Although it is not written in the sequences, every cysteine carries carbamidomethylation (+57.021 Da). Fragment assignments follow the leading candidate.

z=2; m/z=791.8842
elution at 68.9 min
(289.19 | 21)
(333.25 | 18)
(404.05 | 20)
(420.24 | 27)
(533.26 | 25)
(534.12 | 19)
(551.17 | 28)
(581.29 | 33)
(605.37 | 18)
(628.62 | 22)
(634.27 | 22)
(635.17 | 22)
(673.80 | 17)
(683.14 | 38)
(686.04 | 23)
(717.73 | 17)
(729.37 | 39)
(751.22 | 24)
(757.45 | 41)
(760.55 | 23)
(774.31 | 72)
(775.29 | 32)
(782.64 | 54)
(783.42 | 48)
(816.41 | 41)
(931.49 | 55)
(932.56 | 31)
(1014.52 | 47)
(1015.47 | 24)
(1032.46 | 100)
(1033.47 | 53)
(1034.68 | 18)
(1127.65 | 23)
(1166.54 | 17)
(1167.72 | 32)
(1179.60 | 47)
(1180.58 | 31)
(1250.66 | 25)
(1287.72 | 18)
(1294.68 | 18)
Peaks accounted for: 289.19: y3, 420.24: y4, 533.26: y5, 729.37: y7, 816.41: y8, 931.49: y9, 1032.46: y10, 1179.60: y11, 1250.66: y12, 683.14: y13²⁺, 333.25: b3, 404.05: b4, 551.17: b5, 1294.68: b12, 673.80: y13-H2O²⁺, 634.27: b6-H2O, 635.17: b6-NH3, 782.64: precursor-H2O²⁺, 932.56: y9+i, 1033.47: y10+i, 1180.58: y11+i
Leading candidate: FANAM(+15.99)TDSPVLMAAK (near certain)
Molecular formula: C68H111N17O22S2; Mass error: +0.5 ppm; Intensity explained: 57%; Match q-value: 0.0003; Organism: Thermaerobacillus caldiproteolyticus; Observed mass: 1581.754 Da; Order taken from the database: F1-A2, P9-V10, A13-K15

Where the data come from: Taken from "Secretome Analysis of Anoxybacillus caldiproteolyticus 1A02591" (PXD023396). The sample was prepared from Thermaerobacillus caldiproteolyticus. The sample: strain: 1A02591; material: culture supernatant (secretome); medium: casein medium (0.3% casein, 0.2% yeast extract, artificial seawater, pH 7.5); time: 12 h growth at 55°C; extract: TCA/acetone precipitated proteins, trypsin digest; genome: JAEILW000000000. The digestion used trypsin. The fragmentation method was CID, and the measurements were made on LTQ Orbitrap Elite. The fragment scans are low resolution (about ±0.5 m/z).